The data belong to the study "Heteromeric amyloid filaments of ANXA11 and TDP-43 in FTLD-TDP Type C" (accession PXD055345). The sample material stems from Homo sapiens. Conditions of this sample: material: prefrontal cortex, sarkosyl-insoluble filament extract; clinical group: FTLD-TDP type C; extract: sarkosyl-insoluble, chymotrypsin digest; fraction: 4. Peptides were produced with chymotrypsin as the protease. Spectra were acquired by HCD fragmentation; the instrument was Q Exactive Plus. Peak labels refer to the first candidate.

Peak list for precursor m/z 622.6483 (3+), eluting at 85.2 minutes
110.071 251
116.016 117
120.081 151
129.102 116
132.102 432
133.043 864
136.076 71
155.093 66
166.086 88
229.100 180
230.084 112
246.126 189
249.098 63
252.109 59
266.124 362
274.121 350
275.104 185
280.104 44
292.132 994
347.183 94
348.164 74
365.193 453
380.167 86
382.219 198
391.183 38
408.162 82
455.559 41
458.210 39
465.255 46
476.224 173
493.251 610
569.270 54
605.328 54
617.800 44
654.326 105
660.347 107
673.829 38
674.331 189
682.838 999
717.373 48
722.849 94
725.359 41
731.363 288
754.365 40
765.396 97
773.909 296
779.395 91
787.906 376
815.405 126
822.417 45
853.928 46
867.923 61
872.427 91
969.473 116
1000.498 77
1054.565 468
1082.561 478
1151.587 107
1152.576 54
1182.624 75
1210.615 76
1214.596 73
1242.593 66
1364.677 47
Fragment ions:
| m/z | ion |
|---|---|
| 132.102 | y1 |
| 292.132 | y2 |
| 365.193 | b3 |
| 493.251 | b4 |
| 654.326 | b11 2+ |
| 1364.677 | b12 |
| 682.838 | b12 2+ |
| 731.363 | b13 2+ |
| 787.906 | b14 2+ |
| 867.923 | b15 2+ |
| 274.121 | y2-H2O |
| 347.183 | b3-H2O |
| 348.164 | b3-NH3 |
| 476.224 | b4-NH3 |
| 673.829 | b12-H2O 2+ |
| 722.849 | b13-NH3 2+ |
| 779.395 | b14-NH3 2+ |
| 465.255 | a4 |
| 252.109 | int. NH |
| 266.124 | int. HQ |
| 380.167 | int. NHQ |
| 110.071 | imm. H |
| 120.081 | imm. F |
| 133.043 | imm. C(cam) |
Top candidate: INHQPFLERGDGPIC[+57.0215]L, probable
PTMs: carbamidomethylation on C15
Formula: C82H128N24O24S
Explained intensity: 61%
Bonds covered: 7 of 15
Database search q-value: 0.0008
Protein match: Probable ATP-dependent RNA helicase DDX5 (DDX5, P17844)
Observed mass: 1864.923 Da
Stretches of unproven order: I1-H3, P5-D11